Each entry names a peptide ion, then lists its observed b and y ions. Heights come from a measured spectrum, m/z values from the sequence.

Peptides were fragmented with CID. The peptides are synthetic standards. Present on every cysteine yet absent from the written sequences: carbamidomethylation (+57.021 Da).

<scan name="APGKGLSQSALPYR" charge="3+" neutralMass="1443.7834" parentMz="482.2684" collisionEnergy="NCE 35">
<peaks>
  <peak mz="1091.5844" intensity="1" assignment="y10"/>
  <peak mz="1010.5629" intensity="19" assignment="b11"/>
  <peak mz="921.4789" intensity="2" assignment="y8"/>
  <peak mz="897.4789" intensity="57" assignment="b10"/>
  <peak mz="834.4468" intensity="5" assignment="y7"/>
  <peak mz="826.4418" intensity="15" assignment="b9"/>
  <peak mz="739.4097" intensity="63" assignment="b8"/>
  <peak mz="706.3882" intensity="197" assignment="y6"/>
  <peak mz="687.3804" intensity="81" assignment="y13++"/>
  <peak mz="638.8541" intensity="359" assignment="y12++"/>
  <peak mz="635.8431" intensity="22" assignment="b13++"/>
  <peak mz="619.3562" intensity="215" assignment="y5"/>
  <peak mz="611.3511" intensity="44" assignment="b7"/>
  <peak mz="610.3433" intensity="7" assignment="y11++"/>
  <peak mz="554.3115" intensity="8" assignment="b12++"/>
  <peak mz="548.3191" intensity="469" assignment="y4"/>
  <peak mz="546.2958" intensity="8" assignment="y10++"/>
  <peak mz="524.3191" intensity="64" assignment="b6"/>
  <peak mz="505.7851" intensity="235" assignment="b11++"/>
  <peak mz="461.2431" intensity="51" assignment="y8++"/>
  <peak mz="449.2431" intensity="299" assignment="b10++"/>
  <peak mz="435.2350" intensity="1000" assignment="y3"/>
  <peak mz="417.7271" intensity="42" assignment="y7++"/>
  <peak mz="413.7245" intensity="113" assignment="b9++"/>
  <peak mz="411.2350" intensity="17" assignment="b5"/>
  <peak mz="370.2085" intensity="97" assignment="b8++"/>
  <peak mz="354.2136" intensity="58" assignment="b4"/>
  <peak mz="353.6978" intensity="58" assignment="y6++"/>
  <peak mz="338.1823" intensity="50" assignment="y2"/>
  <peak mz="310.1818" intensity="10" assignment="y5++"/>
  <peak mz="306.1792" intensity="10" assignment="b7++"/>
  <peak mz="274.6632" intensity="77" assignment="y4++"/>
  <peak mz="226.1186" intensity="5" assignment="b3"/>
  <peak mz="218.1212" intensity="79" assignment="y3++"/>
  <peak mz="206.1212" intensity="1" assignment="b5++"/>
  <peak mz="177.6104" intensity="1" assignment="b4++"/>
  <peak mz="175.1190" intensity="20" assignment="y1"/>
  <peak mz="169.0972" intensity="24" assignment="b2"/>
</peaks>
</scan>

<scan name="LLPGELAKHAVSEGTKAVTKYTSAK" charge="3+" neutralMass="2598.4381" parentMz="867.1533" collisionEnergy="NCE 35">
<peaks>
  <peak mz="1903.0647" intensity="4" assignment="b19"/>
  <peak mz="1777.9443" intensity="3" assignment="y17"/>
  <peak mz="1640.8854" intensity="4" assignment="y16"/>
  <peak mz="1569.8483" intensity="8" assignment="y15"/>
  <peak mz="1470.7799" intensity="9" assignment="y14"/>
  <peak mz="1383.7478" intensity="3" assignment="y13"/>
  <peak mz="1345.7474" intensity="28" assignment="b13"/>
  <peak mz="1254.7052" intensity="19" assignment="y12"/>
  <peak mz="1227.1736" intensity="39" assignment="b24++"/>
  <peak mz="1216.7048" intensity="4" assignment="b12"/>
  <peak mz="1197.6837" intensity="18" assignment="y11"/>
  <peak mz="1191.6550" intensity="7" assignment="b23++"/>
  <peak mz="1187.1422" intensity="1000" assignment="y23++"/>
  <peak mz="1148.1390" intensity="29" assignment="b22++"/>
  <peak mz="1129.6729" intensity="41" assignment="b11"/>
  <peak mz="1110.1051" intensity="13" assignment="y21++"/>
  <peak mz="1097.6151" intensity="9" assignment="b21++"/>
  <peak mz="1096.6361" intensity="41" assignment="y10"/>
  <peak mz="1045.5839" intensity="118" assignment="y20++"/>
  <peak mz="1016.0835" intensity="26" assignment="b20++"/>
  <peak mz="989.0418" intensity="177" assignment="y19++"/>
  <peak mz="968.5411" intensity="111" assignment="y9"/>
  <peak mz="959.5673" intensity="8" assignment="b9"/>
  <peak mz="953.5233" intensity="165" assignment="y18++"/>
  <peak mz="952.0360" intensity="30" assignment="b19++"/>
  <peak mz="901.5121" intensity="51" assignment="b18++"/>
  <peak mz="897.5040" intensity="53" assignment="y8"/>
  <peak mz="889.4758" intensity="388" assignment="y17++"/>
  <peak mz="851.9780" intensity="116" assignment="b17++"/>
  <peak mz="822.5084" intensity="73" assignment="b8"/>
  <peak mz="820.9464" intensity="92" assignment="y16++"/>
  <peak mz="816.4594" intensity="102" assignment="b16++"/>
  <peak mz="798.4356" intensity="84" assignment="y7"/>
  <peak mz="752.4119" intensity="23" assignment="b15++"/>
  <peak mz="735.8936" intensity="65" assignment="y14++"/>
  <peak mz="697.3879" intensity="57" assignment="y6"/>
  <peak mz="694.4134" intensity="62" assignment="b7"/>
  <peak mz="673.3774" intensity="23" assignment="b13++"/>
  <peak mz="627.8563" intensity="123" assignment="y12++"/>
  <peak mz="623.3763" intensity="20" assignment="b6"/>
  <peak mz="599.3455" intensity="16" assignment="y11++"/>
  <peak mz="569.2930" intensity="44" assignment="y5"/>
  <peak mz="565.3400" intensity="2" assignment="b11++"/>
  <peak mz="548.8217" intensity="17" assignment="y10++"/>
  <peak mz="510.2922" intensity="13" assignment="b5"/>
  <peak mz="484.7742" intensity="13" assignment="y9++"/>
  <peak mz="406.2296" intensity="9" assignment="y4"/>
  <peak mz="381.2496" intensity="6" assignment="b4"/>
  <peak mz="324.2282" intensity="7" assignment="b3"/>
  <peak mz="305.1819" intensity="7" assignment="y3"/>
</peaks>
</scan>

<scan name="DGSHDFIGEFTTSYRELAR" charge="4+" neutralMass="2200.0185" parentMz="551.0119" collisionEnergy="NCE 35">
<peaks>
  <peak mz="1105.4585" intensity="9" assignment="b10"/>
  <peak mz="1043.5031" intensity="1" assignment="y18++"/>
  <peak mz="995.5269" intensity="1" assignment="y8"/>
  <peak mz="978.4421" intensity="1" assignment="b17++"/>
  <peak mz="971.4763" intensity="1" assignment="y16++"/>
  <peak mz="958.3901" intensity="135" assignment="b9"/>
  <peak mz="921.9001" intensity="3" assignment="b16++"/>
  <peak mz="902.9468" intensity="2" assignment="y15++"/>
  <peak mz="894.4792" intensity="6" assignment="y7"/>
  <peak mz="857.3788" intensity="3" assignment="b15++"/>
  <peak mz="845.4334" intensity="19" assignment="y14++"/>
  <peak mz="829.3475" intensity="72" assignment="b8"/>
  <peak mz="807.4471" intensity="2" assignment="y6"/>
  <peak mz="779.3282" intensity="2" assignment="b14++"/>
  <peak mz="772.3260" intensity="280" assignment="b7"/>
  <peak mz="715.3572" intensity="1000" assignment="y12++"/>
  <peak mz="697.7966" intensity="41" assignment="b13++"/>
  <peak mz="686.8464" intensity="221" assignment="y11++"/>
  <peak mz="676.9973" intensity="21" assignment="y17+++"/>
  <peak mz="676.3096" intensity="6" assignment="b18+++"/>
  <peak mz="659.2420" intensity="115" assignment="b6"/>
  <peak mz="654.2806" intensity="17" assignment="b12++"/>
  <peak mz="652.6305" intensity="10" assignment="b17+++"/>
  <peak mz="647.9866" intensity="14" assignment="y16+++"/>
  <peak mz="644.3839" intensity="4" assignment="y5"/>
  <peak mz="622.3251" intensity="506" assignment="y10++"/>
  <peak mz="614.9359" intensity="13" assignment="b16+++"/>
  <peak mz="603.7567" intensity="117" assignment="b11++"/>
  <peak mz="602.3004" intensity="4" assignment="y15+++"/>
  <peak mz="571.9216" intensity="5" assignment="b15+++"/>
  <peak mz="563.9580" intensity="5" assignment="y14+++"/>
  <peak mz="514.9352" intensity="47" assignment="y13+++"/>
  <peak mz="512.1736" intensity="14" assignment="b5"/>
  <peak mz="498.2671" intensity="386" assignment="y8++"/>
  <peak mz="488.2827" intensity="21" assignment="y4"/>
  <peak mz="479.6987" intensity="260" assignment="b9++"/>
  <peak mz="458.2334" intensity="36" assignment="y11+++"/>
  <peak mz="447.7432" intensity="153" assignment="y7++"/>
  <peak mz="415.2192" intensity="390" assignment="y10+++"/>
  <peak mz="404.2272" intensity="74" assignment="y6++"/>
  <peak mz="397.1466" intensity="8" assignment="b4"/>
  <peak mz="386.6667" intensity="276" assignment="b7++"/>
  <peak mz="366.1964" intensity="28" assignment="y9+++"/>
  <peak mz="359.2401" intensity="22" assignment="y3"/>
  <peak mz="332.5138" intensity="6" assignment="y8+++"/>
  <peak mz="330.1246" intensity="14" assignment="b6++"/>
  <peak mz="322.6956" intensity="12" assignment="y5++"/>
  <peak mz="298.8312" intensity="3" assignment="y7+++"/>
  <peak mz="260.0877" intensity="3" assignment="b3"/>
  <peak mz="256.5904" intensity="1" assignment="b5++"/>
  <peak mz="246.1561" intensity="6" assignment="y2"/>
  <peak mz="215.4661" intensity="3" assignment="y5+++"/>
  <peak mz="199.0770" intensity="5" assignment="b4++"/>
  <peak mz="180.1237" intensity="1" assignment="y3++"/>
  <peak mz="175.1190" intensity="14" assignment="y1"/>
  <peak mz="173.0557" intensity="2" assignment="b2"/>
</peaks>
</scan>

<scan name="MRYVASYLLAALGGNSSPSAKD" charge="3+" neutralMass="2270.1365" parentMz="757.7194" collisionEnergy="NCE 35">
<peaks>
  <peak mz="1409.7610" intensity="1" assignment="b13"/>
  <peak mz="1400.7380" intensity="2" assignment="y15"/>
  <peak mz="1352.7395" intensity="14" assignment="b12"/>
  <peak mz="1287.6539" intensity="12" assignment="y14"/>
  <peak mz="1239.6554" intensity="35" assignment="b11"/>
  <peak mz="1174.5698" intensity="14" assignment="y13"/>
  <peak mz="1168.6183" intensity="20" assignment="b10"/>
  <peak mz="1103.5327" intensity="26" assignment="y12"/>
  <peak mz="1097.5812" intensity="31" assignment="b9"/>
  <peak mz="1070.5553" intensity="25" assignment="y21++"/>
  <peak mz="1069.5568" intensity="34" assignment="b21++"/>
  <peak mz="1032.4956" intensity="74" assignment="y11"/>
  <peak mz="1005.5093" intensity="880" assignment="b20++"/>
  <peak mz="992.5048" intensity="36" assignment="y20++"/>
  <peak mz="984.4971" intensity="55" assignment="b8"/>
  <peak mz="969.9907" intensity="200" assignment="b19++"/>
  <peak mz="926.4747" intensity="50" assignment="b18++"/>
  <peak mz="919.4116" intensity="343" assignment="y10"/>
  <peak mz="910.9731" intensity="41" assignment="y19++"/>
  <peak mz="877.9484" intensity="1000" assignment="b17++"/>
  <peak mz="871.4131" intensity="68" assignment="b7"/>
  <peak mz="862.3901" intensity="240" assignment="y9"/>
  <peak mz="861.4388" intensity="43" assignment="y18++"/>
  <peak mz="834.4323" intensity="445" assignment="b16++"/>
  <peak mz="825.9203" intensity="114" assignment="y17++"/>
  <peak mz="805.3687" intensity="82" assignment="y8"/>
  <peak mz="790.9163" intensity="127" assignment="b15++"/>
  <peak mz="782.4043" intensity="36" assignment="y16++"/>
  <peak mz="733.8948" intensity="111" assignment="b14++"/>
  <peak mz="708.3497" intensity="151" assignment="b6"/>
  <peak mz="705.3841" intensity="224" assignment="b13++"/>
  <peak mz="700.8726" intensity="131" assignment="y15++"/>
  <peak mz="691.3257" intensity="387" assignment="y7"/>
  <peak mz="676.8734" intensity="386" assignment="b12++"/>
  <peak mz="644.3306" intensity="55" assignment="y14++"/>
  <peak mz="621.3177" intensity="47" assignment="b5"/>
  <peak mz="620.3314" intensity="217" assignment="b11++"/>
  <peak mz="604.2937" intensity="210" assignment="y6"/>
  <peak mz="584.8128" intensity="90" assignment="b10++"/>
  <peak mz="552.2700" intensity="27" assignment="y12++"/>
  <peak mz="550.2806" intensity="36" assignment="b4"/>
  <peak mz="549.2943" intensity="27" assignment="b9++"/>
  <peak mz="517.2617" intensity="691" assignment="y5"/>
  <peak mz="460.2094" intensity="22" assignment="y10++"/>
  <peak mz="451.2122" intensity="10" assignment="b3"/>
  <peak mz="436.2102" intensity="10" assignment="b7++"/>
  <peak mz="420.2089" intensity="18" assignment="y4"/>
  <peak mz="403.1880" intensity="8" assignment="y8++"/>
  <peak mz="346.1665" intensity="3" assignment="y7++"/>
  <peak mz="333.1768" intensity="29" assignment="y3"/>
  <peak mz="311.1625" intensity="8" assignment="b5++"/>
  <peak mz="288.1489" intensity="4" assignment="b2"/>
  <peak mz="262.1397" intensity="89" assignment="y2"/>
  <peak mz="259.1345" intensity="1" assignment="y5++"/>
  <peak mz="226.1097" intensity="10" assignment="b3++"/>
</peaks>
</scan>

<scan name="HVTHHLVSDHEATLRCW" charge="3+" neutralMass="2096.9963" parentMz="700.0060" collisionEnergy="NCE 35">
<peaks>
  <peak mz="1623.7697" intensity="3" assignment="y13"/>
  <peak mz="1486.7107" intensity="17" assignment="y12"/>
  <peak mz="1464.6979" intensity="1" assignment="b13"/>
  <peak mz="1373.6267" intensity="29" assignment="y11"/>
  <peak mz="1274.5582" intensity="53" assignment="y10"/>
  <peak mz="1187.5262" intensity="16" assignment="y9"/>
  <peak mz="1163.5704" intensity="6" assignment="b10"/>
  <peak mz="1072.4993" intensity="90" assignment="y8"/>
  <peak mz="1026.5116" intensity="93" assignment="b9"/>
  <peak mz="980.9760" intensity="187" assignment="y16++"/>
  <peak mz="947.4604" intensity="12" assignment="b16++"/>
  <peak mz="935.4404" intensity="154" assignment="y7"/>
  <peak mz="931.4418" intensity="1000" assignment="y15++"/>
  <peak mz="911.4846" intensity="20" assignment="b8"/>
  <peak mz="880.9179" intensity="105" assignment="y14++"/>
  <peak mz="867.4451" intensity="74" assignment="b15++"/>
  <peak mz="824.4526" intensity="50" assignment="b7"/>
  <peak mz="812.3884" intensity="200" assignment="y13++"/>
  <peak mz="806.3978" intensity="294" assignment="y6"/>
  <peak mz="789.3946" intensity="40" assignment="b14++"/>
  <peak mz="743.8590" intensity="40" assignment="y12++"/>
  <peak mz="735.3607" intensity="120" assignment="y5"/>
  <peak mz="732.8525" intensity="31" assignment="b13++"/>
  <peak mz="725.3842" intensity="55" assignment="b6"/>
  <peak mz="682.3287" intensity="296" assignment="b12++"/>
  <peak mz="646.8102" intensity="277" assignment="b11++"/>
  <peak mz="637.7828" intensity="203" assignment="y10++"/>
  <peak mz="634.3130" intensity="84" assignment="y4"/>
  <peak mz="612.3001" intensity="50" assignment="b5"/>
  <peak mz="594.2667" intensity="52" assignment="y9++"/>
  <peak mz="582.2889" intensity="86" assignment="b10++"/>
  <peak mz="536.7533" intensity="129" assignment="y8++"/>
  <peak mz="521.2289" intensity="70" assignment="y3"/>
  <peak mz="513.7594" intensity="73" assignment="b9++"/>
  <peak mz="475.2412" intensity="63" assignment="b4"/>
  <peak mz="468.2238" intensity="10" assignment="y7++"/>
  <peak mz="456.2459" intensity="13" assignment="b8++"/>
  <peak mz="412.7299" intensity="33" assignment="b7++"/>
  <peak mz="368.1840" intensity="9" assignment="y5++"/>
  <peak mz="365.1278" intensity="30" assignment="y2"/>
  <peak mz="363.1957" intensity="46" assignment="b6++"/>
  <peak mz="338.1823" intensity="19" assignment="b3"/>
  <peak mz="306.6537" intensity="16" assignment="b5++"/>
  <peak mz="261.1181" intensity="1" assignment="y3++"/>
  <peak mz="238.1242" intensity="7" assignment="b4++"/>
  <peak mz="237.1346" intensity="99" assignment="b2"/>
  <peak mz="205.0972" intensity="21" assignment="y1"/>
</peaks>
</scan>

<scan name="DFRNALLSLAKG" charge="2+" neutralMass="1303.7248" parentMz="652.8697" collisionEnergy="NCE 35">
<peaks>
  <peak mz="1189.7052" intensity="1" assignment="y11"/>
  <peak mz="1101.6051" intensity="444" assignment="b10"/>
  <peak mz="1042.6367" intensity="2" assignment="y10"/>
  <peak mz="1030.5680" intensity="170" assignment="b9"/>
  <peak mz="917.4839" intensity="76" assignment="b8"/>
  <peak mz="886.5356" intensity="11" assignment="y9"/>
  <peak mz="830.4519" intensity="144" assignment="b7"/>
  <peak mz="772.4927" intensity="8" assignment="y8"/>
  <peak mz="717.3679" intensity="57" assignment="b6"/>
  <peak mz="701.4556" intensity="10" assignment="y7"/>
  <peak mz="615.3537" intensity="12" assignment="b11++"/>
  <peak mz="604.2838" intensity="16" assignment="b5"/>
  <peak mz="595.3562" intensity="1000" assignment="y11++"/>
  <peak mz="588.3715" intensity="27" assignment="y6"/>
  <peak mz="551.3062" intensity="21" assignment="b10++"/>
  <peak mz="533.2466" intensity="7" assignment="b4"/>
  <peak mz="521.8220" intensity="12" assignment="y10++"/>
  <peak mz="515.7877" intensity="15" assignment="b9++"/>
  <peak mz="475.2875" intensity="63" assignment="y5"/>
  <peak mz="459.2456" intensity="21" assignment="b8++"/>
  <peak mz="419.2037" intensity="8" assignment="b3"/>
  <peak mz="415.7296" intensity="4" assignment="b7++"/>
  <peak mz="388.2554" intensity="16" assignment="y4"/>
  <peak mz="359.1876" intensity="1" assignment="b6++"/>
  <peak mz="351.2314" intensity="1" assignment="y7++"/>
  <peak mz="275.1714" intensity="34" assignment="y3"/>
  <peak mz="263.1026" intensity="2" assignment="b2"/>
  <peak mz="204.1343" intensity="36" assignment="y2"/>
</peaks>
</scan>

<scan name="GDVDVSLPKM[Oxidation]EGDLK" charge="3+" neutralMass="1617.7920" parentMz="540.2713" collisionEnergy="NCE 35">
<peaks>
  <peak mz="1187.5613" intensity="4" assignment="b11"/>
  <peak mz="1133.5870" intensity="1" assignment="y10"/>
  <peak mz="933.4710" intensity="7" assignment="y8"/>
  <peak mz="911.4833" intensity="1" assignment="b9"/>
  <peak mz="836.4182" intensity="2" assignment="y7"/>
  <peak mz="783.3883" intensity="3" assignment="b8"/>
  <peak mz="781.3925" intensity="3" assignment="y14++"/>
  <peak mz="723.8791" intensity="899" assignment="y13++"/>
  <peak mz="708.3232" intensity="15" assignment="y6"/>
  <peak mz="686.3356" intensity="35" assignment="b7"/>
  <peak mz="680.3085" intensity="63" assignment="b13++"/>
  <peak mz="674.3448" intensity="1000" assignment="y12++"/>
  <peak mz="622.7950" intensity="4" assignment="b12++"/>
  <peak mz="616.8314" intensity="197" assignment="y11++"/>
  <peak mz="594.2843" intensity="17" assignment="b11++"/>
  <peak mz="573.2515" intensity="19" assignment="b6"/>
  <peak mz="567.2972" intensity="298" assignment="y10++"/>
  <peak mz="561.2878" intensity="7" assignment="y5"/>
  <peak mz="529.7630" intensity="14" assignment="b10++"/>
  <peak mz="523.7812" intensity="95" assignment="y9++"/>
  <peak mz="486.2195" intensity="108" assignment="b5"/>
  <peak mz="467.2391" intensity="151" assignment="y8++"/>
  <peak mz="456.2453" intensity="9" assignment="b9++"/>
  <peak mz="432.2453" intensity="11" assignment="y4"/>
  <peak mz="418.7128" intensity="8" assignment="y7++"/>
  <peak mz="387.1510" intensity="40" assignment="b4"/>
  <peak mz="375.2238" intensity="2" assignment="y3"/>
  <peak mz="354.6653" intensity="3" assignment="y6++"/>
  <peak mz="281.1476" intensity="1" assignment="y5++"/>
  <peak mz="272.1241" intensity="60" assignment="b3"/>
  <peak mz="260.1969" intensity="40" assignment="y2"/>
  <peak mz="188.1155" intensity="1" assignment="y3++"/>
  <peak mz="173.0557" intensity="43" assignment="b2"/>
</peaks>
</scan>

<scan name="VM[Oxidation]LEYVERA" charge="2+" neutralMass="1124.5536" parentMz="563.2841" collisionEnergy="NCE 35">
<peaks>
  <peak mz="1036.5132" intensity="5" assignment="b8"/>
  <peak mz="1026.4924" intensity="20" assignment="y8"/>
  <peak mz="880.4121" intensity="351" assignment="b7"/>
  <peak mz="879.4570" intensity="1000" assignment="y7"/>
  <peak mz="766.3730" intensity="342" assignment="y6"/>
  <peak mz="751.3695" intensity="59" assignment="b6"/>
  <peak mz="652.3011" intensity="65" assignment="b5"/>
  <peak mz="637.3304" intensity="391" assignment="y5"/>
  <peak mz="518.7603" intensity="412" assignment="b8++"/>
  <peak mz="513.7499" intensity="161" assignment="y8++"/>
  <peak mz="489.2378" intensity="168" assignment="b4"/>
  <peak mz="474.2671" intensity="188" assignment="y4"/>
  <peak mz="440.2322" intensity="9" assignment="y7++"/>
  <peak mz="375.1987" intensity="122" assignment="y3"/>
  <peak mz="360.1952" intensity="134" assignment="b3"/>
  <peak mz="319.1689" intensity="1" assignment="y5++"/>
  <peak mz="247.1111" intensity="330" assignment="b2"/>
  <peak mz="246.1561" intensity="57" assignment="y2"/>
</peaks>
</scan>

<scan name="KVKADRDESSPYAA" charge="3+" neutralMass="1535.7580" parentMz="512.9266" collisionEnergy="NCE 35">
<peaks>
  <peak mz="1116.5643" intensity="1" assignment="b10"/>
  <peak mz="995.4429" intensity="1" assignment="y9"/>
  <peak mz="942.5003" intensity="1" assignment="b8"/>
  <peak mz="839.3417" intensity="2" assignment="y8"/>
  <peak mz="813.4577" intensity="1" assignment="b7"/>
  <peak mz="724.3624" intensity="1000" assignment="b13++"/>
  <peak mz="724.3148" intensity="1000" assignment="y7"/>
  <peak mz="698.4308" intensity="1" assignment="b6"/>
  <peak mz="688.8439" intensity="566" assignment="b12++"/>
  <peak mz="655.3046" intensity="1" assignment="y12++"/>
  <peak mz="607.3122" intensity="49" assignment="b11++"/>
  <peak mz="591.2571" intensity="2" assignment="y11++"/>
  <peak mz="558.7858" intensity="57" assignment="b10++"/>
  <peak mz="542.3297" intensity="1" assignment="b5"/>
  <peak mz="515.2698" intensity="1" assignment="b9++"/>
  <peak mz="498.2251" intensity="13" assignment="y9++"/>
  <peak mz="471.7538" intensity="29" assignment="b8++"/>
  <peak mz="427.3027" intensity="2" assignment="b4"/>
  <peak mz="421.2082" intensity="21" assignment="y4"/>
  <peak mz="407.2325" intensity="6" assignment="b7++"/>
  <peak mz="356.2656" intensity="11" assignment="b3"/>
  <peak mz="324.1554" intensity="4" assignment="y3"/>
  <peak mz="228.1707" intensity="3" assignment="b2"/>
  <peak mz="161.0921" intensity="28" assignment="y2"/>
</peaks>
</scan>

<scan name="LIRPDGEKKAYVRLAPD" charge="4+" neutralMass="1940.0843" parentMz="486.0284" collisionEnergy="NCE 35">
<peaks>
  <peak mz="1370.7791" intensity="1" assignment="b12"/>
  <peak mz="1032.5836" intensity="1" assignment="y9"/>
  <peak mz="909.5153" intensity="3" assignment="b8"/>
  <peak mz="904.5307" intensity="3" assignment="b16++"/>
  <peak mz="904.4887" intensity="3" assignment="y8"/>
  <peak mz="856.0043" intensity="1" assignment="b15++"/>
  <peak mz="833.4516" intensity="2" assignment="y7"/>
  <peak mz="820.4858" intensity="1" assignment="b14++"/>
  <peak mz="781.4203" intensity="10" assignment="b7"/>
  <peak mz="779.9149" intensity="1" assignment="y14++"/>
  <peak mz="763.9437" intensity="1" assignment="b13++"/>
  <peak mz="673.8750" intensity="3" assignment="y12++"/>
  <peak mz="670.3882" intensity="6" assignment="y6"/>
  <peak mz="652.3777" intensity="5" assignment="b6"/>
  <peak mz="645.3643" intensity="2" assignment="y11++"/>
  <peak mz="636.3589" intensity="3" assignment="b11++"/>
  <peak mz="610.0074" intensity="120" assignment="y16+++"/>
  <peak mz="603.3562" intensity="7" assignment="b16+++"/>
  <peak mz="595.3562" intensity="63" assignment="b5"/>
  <peak mz="580.8430" intensity="13" assignment="y10++"/>
  <peak mz="572.3127" intensity="131" assignment="y15+++"/>
  <peak mz="571.3198" intensity="1000" assignment="y5"/>
  <peak mz="571.0053" intensity="1000" assignment="b15+++"/>
  <peak mz="554.8273" intensity="6" assignment="b10++"/>
  <peak mz="547.3262" intensity="26" assignment="b14+++"/>
  <peak mz="520.2790" intensity="4" assignment="y14+++"/>
  <peak mz="519.3087" intensity="10" assignment="b9++"/>
  <peak mz="516.7955" intensity="5" assignment="y9++"/>
  <peak mz="509.6316" intensity="26" assignment="b13+++"/>
  <peak mz="480.3293" intensity="84" assignment="b4"/>
  <peak mz="457.5979" intensity="18" assignment="b12+++"/>
  <peak mz="452.7480" intensity="140" assignment="y8++"/>
  <peak mz="449.5858" intensity="194" assignment="y12+++"/>
  <peak mz="424.5751" intensity="10" assignment="b11+++"/>
  <peak mz="417.2294" intensity="2" assignment="y7++"/>
  <peak mz="415.2187" intensity="5" assignment="y4"/>
  <peak mz="391.2138" intensity="2" assignment="b7++"/>
  <peak mz="387.5644" intensity="5" assignment="y10+++"/>
  <peak mz="383.2765" intensity="4" assignment="b3"/>
  <peak mz="370.2206" intensity="3" assignment="b10+++"/>
  <peak mz="346.5416" intensity="4" assignment="b9+++"/>
  <peak mz="335.6978" intensity="1" assignment="y6++"/>
  <peak mz="303.8433" intensity="1" assignment="b8+++"/>
  <peak mz="302.1347" intensity="4" assignment="y3"/>
  <peak mz="298.1818" intensity="2" assignment="b5++"/>
  <peak mz="286.1635" intensity="2" assignment="y5++"/>
  <peak mz="231.0975" intensity="64" assignment="y2"/>
  <peak mz="227.1754" intensity="5" assignment="b2"/>
  <peak mz="192.1419" intensity="1" assignment="b3++"/>
  <peak mz="134.0448" intensity="1" assignment="y1"/>
</peaks>
</scan>